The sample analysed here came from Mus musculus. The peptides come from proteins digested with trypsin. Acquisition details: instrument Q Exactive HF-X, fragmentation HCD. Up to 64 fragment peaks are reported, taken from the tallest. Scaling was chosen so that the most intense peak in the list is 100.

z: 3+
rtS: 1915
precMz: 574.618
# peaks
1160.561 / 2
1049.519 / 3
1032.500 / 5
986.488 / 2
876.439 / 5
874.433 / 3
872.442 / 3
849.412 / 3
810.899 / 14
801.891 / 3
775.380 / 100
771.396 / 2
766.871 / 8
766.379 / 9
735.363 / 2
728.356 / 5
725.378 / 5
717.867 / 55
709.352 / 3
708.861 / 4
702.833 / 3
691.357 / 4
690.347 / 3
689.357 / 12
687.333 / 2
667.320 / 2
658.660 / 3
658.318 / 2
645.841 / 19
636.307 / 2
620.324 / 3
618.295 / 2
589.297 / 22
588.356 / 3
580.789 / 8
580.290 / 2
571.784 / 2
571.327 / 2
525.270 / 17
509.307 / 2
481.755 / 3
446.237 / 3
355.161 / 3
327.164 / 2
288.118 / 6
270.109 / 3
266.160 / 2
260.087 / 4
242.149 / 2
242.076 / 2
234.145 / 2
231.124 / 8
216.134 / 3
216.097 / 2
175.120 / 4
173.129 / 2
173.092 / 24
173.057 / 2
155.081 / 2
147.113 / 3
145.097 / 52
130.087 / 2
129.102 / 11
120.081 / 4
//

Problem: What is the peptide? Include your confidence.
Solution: TADGSLQSASSEGSRLR
P(correct): 99%
Next best: none

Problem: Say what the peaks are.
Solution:
ion	m/z
a2	145.097
b2-H2O	155.081
internal DG	173.057
b2	173.092
y1	175.120
internal QS	216.097
internal DGS-H2O	242.076
internal LQ	242.149
internal DGS	260.087
b3-H2O	270.109
b3	288.118
y8 2+	446.237
y9 2+	481.755
y10 2+	525.270
y5-NH3	571.327
y11-H2O 2+	580.290
y11-NH3 2+	580.789
y5	588.356
y11 2+	589.297
y12 2+	645.841
y13 2+	689.357
y14-H2O 2+	708.861
y14-NH3 2+	709.352
y14 2+	717.867
y15-H2O 2+	766.379
y15-NH3 2+	766.871
y15 2+	775.380
y16-H2O 2+	801.891
y16 2+	810.899
y8-NH3	874.433
y10-NH3	1032.500
y11-NH3	1160.561